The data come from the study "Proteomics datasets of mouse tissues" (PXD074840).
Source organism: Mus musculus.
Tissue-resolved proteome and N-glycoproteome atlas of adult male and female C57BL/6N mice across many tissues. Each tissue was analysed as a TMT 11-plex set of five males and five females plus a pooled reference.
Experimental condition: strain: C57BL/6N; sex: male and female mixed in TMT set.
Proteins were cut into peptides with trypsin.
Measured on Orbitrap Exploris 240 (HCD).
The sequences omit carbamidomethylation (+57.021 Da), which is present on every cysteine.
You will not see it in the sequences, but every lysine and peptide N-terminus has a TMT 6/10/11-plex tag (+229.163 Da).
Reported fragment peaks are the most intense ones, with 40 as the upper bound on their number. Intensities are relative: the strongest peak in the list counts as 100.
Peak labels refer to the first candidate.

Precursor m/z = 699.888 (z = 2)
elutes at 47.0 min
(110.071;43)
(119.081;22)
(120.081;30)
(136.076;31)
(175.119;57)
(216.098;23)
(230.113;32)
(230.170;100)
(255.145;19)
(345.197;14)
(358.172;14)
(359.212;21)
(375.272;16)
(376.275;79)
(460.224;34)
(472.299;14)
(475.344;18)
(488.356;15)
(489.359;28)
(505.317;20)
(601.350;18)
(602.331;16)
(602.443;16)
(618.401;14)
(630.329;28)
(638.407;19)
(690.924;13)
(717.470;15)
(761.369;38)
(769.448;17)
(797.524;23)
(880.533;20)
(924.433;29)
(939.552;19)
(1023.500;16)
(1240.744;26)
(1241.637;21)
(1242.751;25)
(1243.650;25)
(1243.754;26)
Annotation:
376.275 y1 +K
475.344 y2 +V
638.407 y3 +Y
769.448 y4 +M
939.552 y6 +GL
345.197 b1 +D
460.224 b2 +D
630.329 b4 +GL
761.369 b5 +M
924.433 b6 +Y
1023.500 b7 +V
602.331 a4
136.076 immonium Y
230.170 cleaved tag
Rank 1: DDGLMYVK
Match confidence: confident, 99%
Lower-ranked matches: none
Modifications: only the fixed ones
Chemical formula: C57[13C]8H105N11[15N]2O18S
Bond coverage: 6 of 7
Protein match: Arylacetamide deacetylase (Aadac, Q99PG0)
Residues: 346-353
Observed mass: 1397.761 Da
Order taken from the database: G3-L4